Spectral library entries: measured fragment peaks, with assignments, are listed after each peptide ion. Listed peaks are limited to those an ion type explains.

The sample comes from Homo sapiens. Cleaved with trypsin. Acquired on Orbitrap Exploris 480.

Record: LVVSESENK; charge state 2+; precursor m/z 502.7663
129.101 (I=20) <y(1)-18>
185.162 (I=100) <a(2)>
213.157 (I=45) <b(2)>
217.082 (I=6) <internal-SE>
261.156 (I=20) <y(2)>
372.187 (I=4) <y(3)-18>
390.199 (I=5) <y(3)>
477.230 (I=18) <y(4)>
606.273 (I=12) <y(5)>
675.289 (I=4) <y(6)-18>
693.305 (I=57) <y(6)>
774.361 (I=8) <y(7)-18>
792.373 (I=92) <y(7)>
891.441 (I=11) <y(8)>
Reliability: 99%